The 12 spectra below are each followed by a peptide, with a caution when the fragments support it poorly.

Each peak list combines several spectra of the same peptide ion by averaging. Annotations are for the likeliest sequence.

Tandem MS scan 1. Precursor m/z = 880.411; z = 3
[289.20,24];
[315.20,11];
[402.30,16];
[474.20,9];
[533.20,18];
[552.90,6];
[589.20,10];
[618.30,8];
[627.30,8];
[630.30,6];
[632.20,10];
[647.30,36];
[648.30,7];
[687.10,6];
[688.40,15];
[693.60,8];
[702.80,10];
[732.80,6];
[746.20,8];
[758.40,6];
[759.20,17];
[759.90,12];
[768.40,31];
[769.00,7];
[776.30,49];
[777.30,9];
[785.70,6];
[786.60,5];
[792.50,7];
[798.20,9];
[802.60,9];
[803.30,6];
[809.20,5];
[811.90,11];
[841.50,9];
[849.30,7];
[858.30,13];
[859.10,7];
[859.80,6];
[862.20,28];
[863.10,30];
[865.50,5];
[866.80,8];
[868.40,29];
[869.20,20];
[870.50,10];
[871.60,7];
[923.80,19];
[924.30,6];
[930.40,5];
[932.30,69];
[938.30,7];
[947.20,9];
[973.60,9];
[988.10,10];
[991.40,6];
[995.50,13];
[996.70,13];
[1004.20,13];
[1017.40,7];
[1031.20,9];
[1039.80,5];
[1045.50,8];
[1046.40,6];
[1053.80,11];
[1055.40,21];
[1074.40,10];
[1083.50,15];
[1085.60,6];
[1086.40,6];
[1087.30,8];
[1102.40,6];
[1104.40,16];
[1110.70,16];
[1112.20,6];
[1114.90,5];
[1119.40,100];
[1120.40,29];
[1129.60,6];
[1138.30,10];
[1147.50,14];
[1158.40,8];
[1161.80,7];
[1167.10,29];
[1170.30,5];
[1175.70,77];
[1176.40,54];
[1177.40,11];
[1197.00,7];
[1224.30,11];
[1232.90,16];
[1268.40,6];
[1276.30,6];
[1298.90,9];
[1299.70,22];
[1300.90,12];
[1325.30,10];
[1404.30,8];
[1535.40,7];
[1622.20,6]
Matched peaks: 289.20 [y2] | 402.30 [y3] | 474.20 [b4] | 533.20 [y4] | 552.90 [y9(2+)] | 618.30 [y10(2+)] | 632.20 [b6] | 647.30 [y5] | 648.30 [y5 iso1] | 702.80 [b13(2+)] | 732.80 [y12(2+)] | 746.20 [b7] | 758.40 [y6-18] | 768.40 [b14(2+)] | 776.30 [y6] | 777.30 [y6 iso1] | 803.30 [b8] | 811.90 [b15(2+)] | 862.20 [y14(2+)] | 932.30 [b17(2+)] | 947.20 [y16(2+)] | 988.10 [b18-18(2+)] | 1017.40 [y8] | 1039.80 [y18(2+)] | 1053.80 [b19(2+)] | 1083.50 [y19(2+)] | 1104.40 [y9] | 1110.70 [b20-18(2+)] | 1119.40 [b20(2+)] | 1147.50 [y20(2+)] | 1167.10 [b21-18(2+)] | 1176.40 [b21(2+)] | 1197.00 [y21(2+)] | 1224.30 [b22-18(2+)] | 1232.90 [b22(2+)]
Assignment: VFVQSANGNEETQMSQIENMINR
Reliability: confident
Other contenders: none found

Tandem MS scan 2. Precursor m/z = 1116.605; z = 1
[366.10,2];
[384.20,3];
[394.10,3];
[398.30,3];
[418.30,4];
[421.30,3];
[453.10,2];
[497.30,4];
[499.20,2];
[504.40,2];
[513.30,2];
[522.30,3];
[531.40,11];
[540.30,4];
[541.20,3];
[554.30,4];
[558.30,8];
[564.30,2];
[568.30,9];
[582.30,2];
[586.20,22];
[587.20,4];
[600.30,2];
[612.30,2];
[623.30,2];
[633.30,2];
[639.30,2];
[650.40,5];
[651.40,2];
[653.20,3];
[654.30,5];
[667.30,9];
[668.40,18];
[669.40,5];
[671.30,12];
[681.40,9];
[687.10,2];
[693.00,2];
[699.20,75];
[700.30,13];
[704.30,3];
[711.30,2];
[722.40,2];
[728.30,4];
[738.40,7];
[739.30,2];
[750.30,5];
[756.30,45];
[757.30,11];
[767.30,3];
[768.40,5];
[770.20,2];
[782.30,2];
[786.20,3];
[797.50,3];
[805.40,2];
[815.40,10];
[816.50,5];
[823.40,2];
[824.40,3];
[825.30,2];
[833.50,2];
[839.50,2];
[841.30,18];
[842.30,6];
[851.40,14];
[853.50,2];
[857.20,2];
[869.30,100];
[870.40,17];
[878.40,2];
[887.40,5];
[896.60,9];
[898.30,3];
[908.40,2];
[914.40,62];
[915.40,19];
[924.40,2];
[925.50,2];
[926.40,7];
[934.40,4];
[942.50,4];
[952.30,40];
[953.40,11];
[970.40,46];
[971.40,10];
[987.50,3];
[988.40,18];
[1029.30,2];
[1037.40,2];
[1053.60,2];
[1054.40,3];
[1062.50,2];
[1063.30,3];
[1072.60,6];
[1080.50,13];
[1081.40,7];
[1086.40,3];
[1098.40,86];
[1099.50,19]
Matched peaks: 531.40 [y5] | 558.30 [a5] | 568.30 [b5-18] | 586.20 [b5] | 587.20 [b5 iso1] | 668.40 [y6] | 669.40 [y6 iso1] | 671.30 [a6] | 681.40 [b6-18] | 699.20 [b6] | 700.30 [b6 iso1] | 756.30 [b7] | 757.30 [b7 iso1] | 815.40 [y7] | 816.50 [y7 iso1] | 841.30 [a8] | 851.40 [b8-18] | 869.30 [b8] | 870.40 [b8 iso1] | 896.60 [y8-18] | 914.40 [y8] | 915.40 [y8 iso1] | 952.30 [b9-18] | 953.40 [b9-18 iso1] | 970.40 [b9] | 971.40 [b9 iso1] | 1098.40 [parent-18]
Assignment: SDVFHLGLTK
Reliability: confident
Other contenders: none found

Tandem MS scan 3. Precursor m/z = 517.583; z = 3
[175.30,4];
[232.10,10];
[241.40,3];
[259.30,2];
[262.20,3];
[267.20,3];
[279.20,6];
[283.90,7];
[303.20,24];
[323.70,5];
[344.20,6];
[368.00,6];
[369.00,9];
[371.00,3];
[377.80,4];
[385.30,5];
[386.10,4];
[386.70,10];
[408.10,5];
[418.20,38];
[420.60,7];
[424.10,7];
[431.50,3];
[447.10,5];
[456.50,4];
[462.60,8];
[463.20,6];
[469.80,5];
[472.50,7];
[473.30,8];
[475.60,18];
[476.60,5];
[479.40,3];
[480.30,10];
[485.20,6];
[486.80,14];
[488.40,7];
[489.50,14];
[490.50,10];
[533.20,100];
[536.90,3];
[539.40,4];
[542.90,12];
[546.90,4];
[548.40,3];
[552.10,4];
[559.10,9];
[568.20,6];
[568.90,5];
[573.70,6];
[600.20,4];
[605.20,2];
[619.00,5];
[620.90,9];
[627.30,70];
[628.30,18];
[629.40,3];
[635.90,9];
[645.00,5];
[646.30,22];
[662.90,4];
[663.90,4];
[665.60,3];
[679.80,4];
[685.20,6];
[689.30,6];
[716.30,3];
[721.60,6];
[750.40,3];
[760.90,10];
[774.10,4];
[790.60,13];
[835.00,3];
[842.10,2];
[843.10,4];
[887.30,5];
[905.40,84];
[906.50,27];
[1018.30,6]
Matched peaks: 232.10 [y2] | 303.20 [y3] | 385.30 [b4] | 386.70 [b7-18(2+)] | 418.20 [y4] | 462.60 [y8(2+)] | 480.30 [b5-18] | 533.20 [y5] | 627.30 [b6] | 646.30 [y6] | 905.40 [b8] | 906.50 [b8 iso1]
Assignment: SPVTLEYDLDDAGR
Reliability: confident
Other contenders: none found

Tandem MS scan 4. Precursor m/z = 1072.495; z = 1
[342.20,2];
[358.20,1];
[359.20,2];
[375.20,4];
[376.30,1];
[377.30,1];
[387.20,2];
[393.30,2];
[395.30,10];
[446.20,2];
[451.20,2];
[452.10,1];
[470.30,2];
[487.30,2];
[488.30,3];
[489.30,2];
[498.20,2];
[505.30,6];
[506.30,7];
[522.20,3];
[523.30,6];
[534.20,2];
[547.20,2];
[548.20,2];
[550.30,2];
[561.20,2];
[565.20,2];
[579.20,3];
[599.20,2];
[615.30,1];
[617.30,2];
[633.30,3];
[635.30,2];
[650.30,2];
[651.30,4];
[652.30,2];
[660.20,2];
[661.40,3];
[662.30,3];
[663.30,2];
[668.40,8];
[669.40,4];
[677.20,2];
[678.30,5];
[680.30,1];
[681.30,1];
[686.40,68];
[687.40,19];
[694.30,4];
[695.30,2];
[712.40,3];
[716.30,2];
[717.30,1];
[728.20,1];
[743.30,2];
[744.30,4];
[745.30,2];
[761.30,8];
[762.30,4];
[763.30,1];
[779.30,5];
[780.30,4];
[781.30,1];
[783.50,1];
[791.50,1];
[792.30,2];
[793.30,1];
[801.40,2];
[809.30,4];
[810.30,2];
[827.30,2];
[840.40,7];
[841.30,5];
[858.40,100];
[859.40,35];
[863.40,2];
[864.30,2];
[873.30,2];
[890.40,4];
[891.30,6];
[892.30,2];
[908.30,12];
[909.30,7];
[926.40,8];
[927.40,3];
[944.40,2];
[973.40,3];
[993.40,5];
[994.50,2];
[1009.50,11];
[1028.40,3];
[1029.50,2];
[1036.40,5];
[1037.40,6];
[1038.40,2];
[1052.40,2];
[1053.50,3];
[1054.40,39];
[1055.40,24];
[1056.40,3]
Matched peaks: 395.30 [y3] | 668.40 [y5-18] | 669.40 [y5-18 iso1] | 686.40 [y5] | 687.40 [y5 iso1] | 858.40 [y7] | 859.40 [y7 iso1] | 908.30 [b8-18] | 909.30 [b8-18 iso1] | 1054.40 [parent-18]
Assignment: VDGDYQTFK
Reliability: confident
Other contenders: none found

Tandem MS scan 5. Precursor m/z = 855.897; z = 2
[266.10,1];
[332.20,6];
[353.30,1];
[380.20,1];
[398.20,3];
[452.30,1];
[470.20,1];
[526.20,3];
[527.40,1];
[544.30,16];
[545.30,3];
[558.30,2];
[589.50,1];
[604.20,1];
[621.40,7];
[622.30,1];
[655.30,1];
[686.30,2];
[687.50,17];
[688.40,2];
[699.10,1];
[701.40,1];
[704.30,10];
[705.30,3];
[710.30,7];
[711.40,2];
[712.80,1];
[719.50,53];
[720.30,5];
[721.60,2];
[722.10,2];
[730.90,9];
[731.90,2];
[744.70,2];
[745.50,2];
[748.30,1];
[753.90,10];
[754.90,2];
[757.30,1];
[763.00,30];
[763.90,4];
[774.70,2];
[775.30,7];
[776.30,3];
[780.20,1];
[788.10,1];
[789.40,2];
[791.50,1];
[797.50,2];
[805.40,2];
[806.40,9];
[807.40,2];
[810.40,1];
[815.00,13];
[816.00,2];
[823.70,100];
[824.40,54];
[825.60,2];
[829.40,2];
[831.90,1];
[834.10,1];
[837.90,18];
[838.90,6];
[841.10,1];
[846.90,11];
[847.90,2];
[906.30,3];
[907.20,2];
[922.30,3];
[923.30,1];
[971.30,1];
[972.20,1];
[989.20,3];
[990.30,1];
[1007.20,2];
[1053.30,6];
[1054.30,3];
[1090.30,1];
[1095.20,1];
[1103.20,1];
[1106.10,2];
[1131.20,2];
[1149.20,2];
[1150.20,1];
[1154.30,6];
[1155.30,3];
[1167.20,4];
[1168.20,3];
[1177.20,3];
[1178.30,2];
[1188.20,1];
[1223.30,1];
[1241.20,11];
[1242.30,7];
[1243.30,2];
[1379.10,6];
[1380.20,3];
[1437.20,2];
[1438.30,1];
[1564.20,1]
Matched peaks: 332.20 [y3] | 526.20 [y5-18] | 544.30 [y5] | 545.30 [y5 iso1] | 621.40 [y11(2+)] | 686.30 [y6-18] | 704.30 [y6] | 705.30 [y6 iso1] | 719.50 [y13(2+)] | 753.90 [y14-18(2+)] | 763.00 [y14(2+)] | 775.30 [y7] | 776.30 [y7 iso1] | 806.40 [y15(2+)] | 846.90 [parent-18(2+)] | 906.30 [y8] | 907.20 [y8 iso1] | 989.20 [b10-18] | 990.30 [b10-18 iso1] | 1053.30 [y9] | 1054.30 [y9 iso1] | 1154.30 [y10] | 1155.30 [y10 iso1] | 1167.20 [b11] | 1168.20 [b11 iso1] | 1241.20 [y11] | 1242.30 [y11 iso1]
Assignment: VSSPVSTM[Oxidation]MAC[Carbamidomethyl]PDGKK
Reliability: leaning
Other contenders: VSSPVSTMM[Oxidation]AC[Carbamidomethyl]PDGKK - doubtful
The doubt is over which residue is modified.

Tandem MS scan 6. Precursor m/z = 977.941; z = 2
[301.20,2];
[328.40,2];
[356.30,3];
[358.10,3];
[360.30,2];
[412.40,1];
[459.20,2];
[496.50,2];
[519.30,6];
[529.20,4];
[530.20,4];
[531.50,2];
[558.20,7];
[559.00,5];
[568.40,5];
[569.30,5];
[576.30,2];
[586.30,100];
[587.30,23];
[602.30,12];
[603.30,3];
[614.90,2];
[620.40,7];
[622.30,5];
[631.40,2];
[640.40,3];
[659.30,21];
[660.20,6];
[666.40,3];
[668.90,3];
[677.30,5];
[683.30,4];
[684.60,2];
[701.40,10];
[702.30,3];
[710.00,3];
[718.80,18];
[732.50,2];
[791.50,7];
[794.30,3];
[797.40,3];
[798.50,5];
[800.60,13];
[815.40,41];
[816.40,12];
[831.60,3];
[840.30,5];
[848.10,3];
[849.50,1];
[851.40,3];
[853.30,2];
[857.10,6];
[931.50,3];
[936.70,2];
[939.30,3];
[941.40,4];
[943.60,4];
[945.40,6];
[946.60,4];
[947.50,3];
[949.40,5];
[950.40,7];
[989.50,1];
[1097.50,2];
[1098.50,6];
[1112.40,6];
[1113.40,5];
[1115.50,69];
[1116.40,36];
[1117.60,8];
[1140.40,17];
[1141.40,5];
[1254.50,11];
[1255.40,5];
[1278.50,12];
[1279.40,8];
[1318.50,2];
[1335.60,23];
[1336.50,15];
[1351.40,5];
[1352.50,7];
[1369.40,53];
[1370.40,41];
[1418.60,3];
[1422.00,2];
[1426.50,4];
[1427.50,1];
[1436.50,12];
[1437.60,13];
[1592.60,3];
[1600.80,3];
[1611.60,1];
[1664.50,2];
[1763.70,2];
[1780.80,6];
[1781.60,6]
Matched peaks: 356.30 [b3] | 519.30 [b4] | 529.20 [y5] | 558.20 [y10(2+)] | 568.40 [y6-18] | 586.30 [y6] | 587.30 [y6 iso1] | 602.30 [b5-18] | 620.40 [b5] | 659.30 [b6-18] | 677.30 [b6] | 683.30 [y7-18] | 701.40 [y7] | 702.30 [y7 iso1] | 718.80 [y13(2+)] | 797.40 [y8-18] | 798.50 [y8-17] | 800.60 [y14(2+)] | 815.40 [y8] | 816.40 [y8 iso1] | 840.30 [b7] | 857.10 [y15(2+)] | 949.40 [a8] | 1097.50 [y10-18] | 1098.50 [y10-17] | 1115.50 [y10] | 1116.40 [y10 iso1] | 1140.40 [b9] | 1141.40 [b9 iso1] | 1254.50 [b10] | 1255.40 [b10 iso1] | 1278.50 [y11] | 1279.40 [y11 iso1] | 1318.50 [y12-17] | 1335.60 [y12] | 1336.50 [y12 iso1] | 1351.40 [b11-18] | 1352.50 [b11-17] | 1369.40 [b11] | 1370.40 [b11 iso1] | 1418.60 [y13-18] | 1426.50 [b12] | 1427.50 [b12 iso1] | 1436.50 [y13] | 1437.60 [y13 iso1] | 1592.60 [b14-18] | 1763.70 [b16-17] | 1780.80 [b16]
Assignment: Q[Gln->pyro-Glu]MLYTGYHYNDGPSAVR
Reliability: confident
Other contenders: none found

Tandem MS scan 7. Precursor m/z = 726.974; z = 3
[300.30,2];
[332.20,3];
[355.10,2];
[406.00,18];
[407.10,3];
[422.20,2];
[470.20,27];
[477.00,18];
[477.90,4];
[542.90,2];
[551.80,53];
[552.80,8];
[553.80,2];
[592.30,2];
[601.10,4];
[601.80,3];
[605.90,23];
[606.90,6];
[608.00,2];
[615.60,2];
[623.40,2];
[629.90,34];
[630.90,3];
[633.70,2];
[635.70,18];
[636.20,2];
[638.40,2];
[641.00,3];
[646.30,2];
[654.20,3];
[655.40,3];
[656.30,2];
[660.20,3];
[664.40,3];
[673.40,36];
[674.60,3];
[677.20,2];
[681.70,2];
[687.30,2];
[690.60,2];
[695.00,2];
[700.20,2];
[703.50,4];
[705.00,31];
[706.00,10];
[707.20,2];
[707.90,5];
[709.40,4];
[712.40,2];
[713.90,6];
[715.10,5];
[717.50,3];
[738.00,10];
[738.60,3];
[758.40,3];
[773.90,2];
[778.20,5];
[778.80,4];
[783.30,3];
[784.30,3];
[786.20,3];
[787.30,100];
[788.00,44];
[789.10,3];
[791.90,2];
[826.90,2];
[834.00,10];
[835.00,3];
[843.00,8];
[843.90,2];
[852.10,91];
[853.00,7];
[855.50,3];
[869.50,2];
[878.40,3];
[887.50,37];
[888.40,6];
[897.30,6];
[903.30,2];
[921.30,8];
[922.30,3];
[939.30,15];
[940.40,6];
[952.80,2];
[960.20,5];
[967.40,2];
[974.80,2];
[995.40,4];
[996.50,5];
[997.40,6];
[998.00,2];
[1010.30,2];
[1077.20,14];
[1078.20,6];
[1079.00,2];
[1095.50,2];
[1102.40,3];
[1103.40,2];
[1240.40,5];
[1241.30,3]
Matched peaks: 406.00 [b3] | 407.10 [b3 iso1] | 470.20 [y8(2+)] | 477.00 [b4] | 477.90 [b4 iso1] | 551.80 [y9(2+)] | 601.10 [y10(2+)] | 605.90 [b5] | 606.90 [b5 iso1] | 629.90 [y11(2+)] | 635.70 [y17(3+)] | 673.40 [y12(2+)] | 705.00 [b6] | 706.00 [b6 iso1] | 738.00 [y13(2+)] | 787.30 [y14(2+)] | 834.00 [b7] | 835.00 [b7 iso1] | 843.00 [y15-18(2+)] | 852.10 [y15(2+)] | 887.50 [y16(2+)] | 939.30 [y8] | 940.40 [y8 iso1] | 952.80 [y17(2+)] | 1077.20 [b10] | 1078.20 [b10 iso1] | 1102.40 [y9] | 1103.40 [y9 iso1]
Assignment: Q[Gln->pyro-Glu]YMAEVESGVYPGEEHSFH
Reliability: confident
Other contenders: none found

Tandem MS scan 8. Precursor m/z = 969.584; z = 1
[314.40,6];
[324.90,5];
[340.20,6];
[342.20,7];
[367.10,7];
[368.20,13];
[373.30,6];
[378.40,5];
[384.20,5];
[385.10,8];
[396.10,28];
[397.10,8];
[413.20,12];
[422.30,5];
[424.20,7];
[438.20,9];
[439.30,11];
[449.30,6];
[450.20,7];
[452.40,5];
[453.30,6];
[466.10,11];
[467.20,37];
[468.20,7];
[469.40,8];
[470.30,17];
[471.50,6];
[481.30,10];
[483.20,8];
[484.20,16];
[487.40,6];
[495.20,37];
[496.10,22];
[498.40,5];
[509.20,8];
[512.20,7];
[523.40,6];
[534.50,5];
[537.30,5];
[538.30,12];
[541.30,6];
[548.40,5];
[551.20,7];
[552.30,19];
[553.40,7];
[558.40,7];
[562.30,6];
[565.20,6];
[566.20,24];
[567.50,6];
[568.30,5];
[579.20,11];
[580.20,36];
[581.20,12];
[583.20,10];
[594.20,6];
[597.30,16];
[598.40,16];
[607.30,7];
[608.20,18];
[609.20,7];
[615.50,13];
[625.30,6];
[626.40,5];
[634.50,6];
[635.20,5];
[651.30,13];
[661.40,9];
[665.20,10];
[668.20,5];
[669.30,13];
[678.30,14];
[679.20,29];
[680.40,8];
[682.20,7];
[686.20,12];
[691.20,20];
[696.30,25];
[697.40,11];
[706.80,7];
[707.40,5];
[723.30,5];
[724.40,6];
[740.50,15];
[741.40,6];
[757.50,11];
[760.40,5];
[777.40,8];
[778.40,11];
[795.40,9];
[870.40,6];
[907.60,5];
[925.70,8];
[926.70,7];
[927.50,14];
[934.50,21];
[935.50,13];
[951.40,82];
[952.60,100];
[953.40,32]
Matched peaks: 579.20 [b7-18] | 580.20 [b7-17] | 581.20 [b7-17 iso1] | 597.30 [b7] | 678.30 [b8-18] | 696.30 [b8] | 697.40 [b8 iso1] | 757.50 [y8] | 795.40 [b9] | 951.40 [parent-18] | 952.60 [parent-17]
Assignment: VIAAGANVVR
Reliability: confident
Other contenders: none found

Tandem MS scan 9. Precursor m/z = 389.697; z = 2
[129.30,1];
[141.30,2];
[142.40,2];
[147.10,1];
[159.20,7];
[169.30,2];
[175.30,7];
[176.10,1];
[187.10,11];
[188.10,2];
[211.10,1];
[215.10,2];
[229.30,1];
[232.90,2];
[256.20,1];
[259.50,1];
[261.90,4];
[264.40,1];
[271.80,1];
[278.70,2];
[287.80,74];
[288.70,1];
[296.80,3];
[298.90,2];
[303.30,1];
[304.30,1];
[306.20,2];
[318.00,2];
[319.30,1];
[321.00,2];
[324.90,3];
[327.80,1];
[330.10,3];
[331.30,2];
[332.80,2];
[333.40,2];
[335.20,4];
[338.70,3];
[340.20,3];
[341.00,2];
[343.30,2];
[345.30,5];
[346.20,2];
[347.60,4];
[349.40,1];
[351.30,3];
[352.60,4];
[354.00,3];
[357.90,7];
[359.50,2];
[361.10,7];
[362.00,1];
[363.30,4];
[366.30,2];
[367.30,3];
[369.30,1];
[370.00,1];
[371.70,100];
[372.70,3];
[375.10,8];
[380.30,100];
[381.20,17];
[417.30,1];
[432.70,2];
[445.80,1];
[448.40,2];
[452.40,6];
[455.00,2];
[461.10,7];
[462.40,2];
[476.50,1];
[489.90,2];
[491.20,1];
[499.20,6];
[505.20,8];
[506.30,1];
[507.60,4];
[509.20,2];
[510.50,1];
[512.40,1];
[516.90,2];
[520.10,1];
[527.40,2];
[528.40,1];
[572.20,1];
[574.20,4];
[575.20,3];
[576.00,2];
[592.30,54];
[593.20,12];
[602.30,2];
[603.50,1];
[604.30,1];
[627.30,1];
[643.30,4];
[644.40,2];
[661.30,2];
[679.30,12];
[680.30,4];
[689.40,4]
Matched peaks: 159.20 [a2] | 187.10 [b2] | 287.80 [y5-18(2+)] | 380.30 [parent-18(2+)] | 505.20 [y4] | 506.30 [y4 iso1] | 592.30 [y5] | 593.20 [y5 iso1] | 679.30 [y6] | 680.30 [y6 iso1]
Assignment: VSSGC[Carbamidomethyl]IR
Reliability: confident
Other contenders: none found

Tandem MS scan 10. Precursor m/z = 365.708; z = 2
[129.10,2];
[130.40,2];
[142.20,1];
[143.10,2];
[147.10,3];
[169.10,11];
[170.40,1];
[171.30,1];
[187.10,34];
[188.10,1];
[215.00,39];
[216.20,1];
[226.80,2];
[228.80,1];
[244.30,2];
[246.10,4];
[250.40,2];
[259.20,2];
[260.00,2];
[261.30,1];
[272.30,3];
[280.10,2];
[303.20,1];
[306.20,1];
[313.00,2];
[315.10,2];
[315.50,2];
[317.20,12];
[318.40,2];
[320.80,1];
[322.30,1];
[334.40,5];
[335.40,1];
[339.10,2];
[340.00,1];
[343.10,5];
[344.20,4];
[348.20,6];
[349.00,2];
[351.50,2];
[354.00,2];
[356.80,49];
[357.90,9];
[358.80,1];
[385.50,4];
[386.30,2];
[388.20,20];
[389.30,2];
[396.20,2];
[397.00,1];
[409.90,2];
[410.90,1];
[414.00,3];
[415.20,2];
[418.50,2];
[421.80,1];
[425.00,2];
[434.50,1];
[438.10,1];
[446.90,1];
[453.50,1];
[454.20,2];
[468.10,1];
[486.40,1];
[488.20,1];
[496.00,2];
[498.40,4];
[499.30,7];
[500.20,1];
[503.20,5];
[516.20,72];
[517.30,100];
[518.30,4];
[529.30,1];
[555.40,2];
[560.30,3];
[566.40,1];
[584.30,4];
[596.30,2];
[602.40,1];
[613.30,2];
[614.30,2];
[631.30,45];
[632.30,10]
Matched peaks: 129.10 [y1-18] | 147.10 [y1] | 187.10 [a2] | 215.00 [b2] | 317.20 [y3] | 343.10 [b3] | 356.80 [parent-18(2+)] | 388.20 [y4] | 389.30 [y4 iso1] | 454.20 [b5-17] | 499.30 [y5-17] | 500.20 [y5-17 iso1] | 516.20 [y5] | 584.30 [b6] | 613.30 [y6-18] | 614.30 [y6-17] | 631.30 [y6] | 632.30 [y6 iso1]
Assignment: VDQAGLK
Reliability: confident
Other contenders: none found

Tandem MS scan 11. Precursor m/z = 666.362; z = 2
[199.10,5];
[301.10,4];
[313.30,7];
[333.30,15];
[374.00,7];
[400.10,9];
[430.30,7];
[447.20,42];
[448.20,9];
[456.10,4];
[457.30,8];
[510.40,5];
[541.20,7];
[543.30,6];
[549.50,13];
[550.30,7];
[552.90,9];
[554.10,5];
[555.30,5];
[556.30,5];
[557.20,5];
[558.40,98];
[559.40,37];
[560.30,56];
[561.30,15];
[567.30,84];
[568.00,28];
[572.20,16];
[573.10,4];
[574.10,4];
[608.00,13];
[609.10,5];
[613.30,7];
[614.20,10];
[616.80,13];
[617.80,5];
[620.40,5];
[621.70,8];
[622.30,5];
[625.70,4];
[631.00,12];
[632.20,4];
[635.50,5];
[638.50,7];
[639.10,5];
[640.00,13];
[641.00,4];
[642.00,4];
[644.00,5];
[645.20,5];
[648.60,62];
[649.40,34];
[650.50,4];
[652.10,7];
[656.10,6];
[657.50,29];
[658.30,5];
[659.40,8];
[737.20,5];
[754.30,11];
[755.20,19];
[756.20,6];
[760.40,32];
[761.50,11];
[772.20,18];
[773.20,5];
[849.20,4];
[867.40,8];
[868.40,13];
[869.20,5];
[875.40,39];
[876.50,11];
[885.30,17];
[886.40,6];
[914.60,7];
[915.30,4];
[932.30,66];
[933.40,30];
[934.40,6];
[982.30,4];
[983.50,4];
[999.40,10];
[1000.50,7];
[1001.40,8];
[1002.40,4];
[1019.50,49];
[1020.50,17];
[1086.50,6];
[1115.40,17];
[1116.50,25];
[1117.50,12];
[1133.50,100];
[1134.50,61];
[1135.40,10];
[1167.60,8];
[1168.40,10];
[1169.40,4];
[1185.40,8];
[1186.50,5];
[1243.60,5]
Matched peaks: 199.10 [b2] | 333.30 [y3] | 400.10 [b4] | 447.20 [y4] | 448.20 [y4 iso1] | 457.30 [b5] | 543.30 [y5-17] | 558.40 [y11-18(2+)] | 560.30 [y5] | 561.30 [y5 iso1] | 567.30 [y11(2+)] | 572.20 [b6] | 573.10 [b6 iso1] | 616.80 [y12(2+)] | 657.50 [parent-18(2+)] | 659.40 [y6] | 754.30 [b8-18] | 755.20 [b8-17] | 756.20 [b8-17 iso1] | 760.40 [y7] | 761.50 [y7 iso1] | 772.20 [b8] | 773.20 [b8 iso1] | 867.40 [b9-18] | 868.40 [b9-17] | 875.40 [y8] | 876.50 [y8 iso1] | 885.30 [b9] | 886.40 [b9 iso1] | 932.30 [y9] | 933.40 [y9 iso1] | 999.40 [b10] | 1000.50 [b10 iso1] | 1001.40 [y10-18] | 1019.50 [y10] | 1020.50 [y10 iso1] | 1086.50 [b11] | 1116.50 [y11-17] | 1117.50 [y11-17 iso1] | 1133.50 [y11] | 1134.50 [y11 iso1] | 1167.60 [b12-18]
Assignment: VVNSGDTVLNSVK
Reliability: confident
Other contenders: none found

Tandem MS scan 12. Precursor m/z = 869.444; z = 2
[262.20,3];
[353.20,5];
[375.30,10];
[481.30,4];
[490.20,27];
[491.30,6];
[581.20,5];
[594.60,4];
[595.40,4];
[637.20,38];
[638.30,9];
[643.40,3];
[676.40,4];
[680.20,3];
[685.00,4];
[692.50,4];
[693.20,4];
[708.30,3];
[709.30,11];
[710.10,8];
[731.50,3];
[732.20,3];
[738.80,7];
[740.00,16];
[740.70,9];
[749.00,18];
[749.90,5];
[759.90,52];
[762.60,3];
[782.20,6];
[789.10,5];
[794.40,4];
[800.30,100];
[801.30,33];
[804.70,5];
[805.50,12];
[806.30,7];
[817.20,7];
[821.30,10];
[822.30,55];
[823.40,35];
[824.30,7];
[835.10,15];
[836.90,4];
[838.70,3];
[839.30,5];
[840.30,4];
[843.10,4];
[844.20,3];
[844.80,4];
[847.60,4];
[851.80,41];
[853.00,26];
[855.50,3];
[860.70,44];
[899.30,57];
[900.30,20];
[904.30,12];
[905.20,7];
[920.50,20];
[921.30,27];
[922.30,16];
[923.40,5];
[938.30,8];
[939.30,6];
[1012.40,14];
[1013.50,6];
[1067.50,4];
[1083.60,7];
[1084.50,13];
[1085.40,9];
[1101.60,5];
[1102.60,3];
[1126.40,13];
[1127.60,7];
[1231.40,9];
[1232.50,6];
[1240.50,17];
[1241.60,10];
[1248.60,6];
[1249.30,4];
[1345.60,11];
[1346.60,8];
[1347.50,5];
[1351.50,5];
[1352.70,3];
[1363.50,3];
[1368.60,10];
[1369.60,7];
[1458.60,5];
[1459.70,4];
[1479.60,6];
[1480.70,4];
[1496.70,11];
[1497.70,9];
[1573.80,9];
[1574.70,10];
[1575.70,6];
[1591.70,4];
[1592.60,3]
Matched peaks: 353.20 [b3-17] | 375.30 [y3] | 490.20 [y4] | 491.30 [y4 iso1] | 637.20 [y5] | 638.30 [y5 iso1] | 708.30 [b6-18] | 709.30 [b6-17] | 740.00 [y12-18(2+)] | 749.00 [y12(2+)] | 782.20 [y6-18] | 800.30 [y6] | 801.30 [y6 iso1] | 805.50 [y13(2+)] | 821.30 [b7-18] | 822.30 [b7-17] | 823.40 [b7-17 iso1] | 839.30 [b7] | 860.70 [parent-18(2+)] | 899.30 [y7] | 900.30 [y7 iso1] | 920.50 [b8-18] | 921.30 [b8-17] | 922.30 [b8-17 iso1] | 938.30 [b8] | 939.30 [b8 iso1] | 1012.40 [y8] | 1013.50 [y8 iso1] | 1084.50 [b9-17] | 1085.40 [b9-17 iso1] | 1101.60 [b9] | 1102.60 [b9 iso1] | 1126.40 [y9] | 1127.60 [y9 iso1] | 1240.50 [y10] | 1241.60 [y10 iso1] | 1248.60 [b10] | 1345.60 [b11-18] | 1346.60 [b11-18 iso1] | 1351.50 [y11-17] | 1352.70 [y11-17 iso1] | 1363.50 [b11] | 1368.60 [y11] | 1369.60 [y11 iso1] | 1458.60 [b12-18] | 1479.60 [y12-17] | 1480.70 [y12-17 iso1] | 1496.70 [y12] | 1497.70 [y12 iso1] | 1573.80 [b13-18] | 1574.70 [b13-18 iso1]
Assignment: QLQQNNIVYFDLDK
Reliability: confident
Other contenders: none found

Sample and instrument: Taxon: Escherichia coli. Tandem mass spectra were obtained by CID. Fragment masses are of low resolution, good to about 0.5 m/z.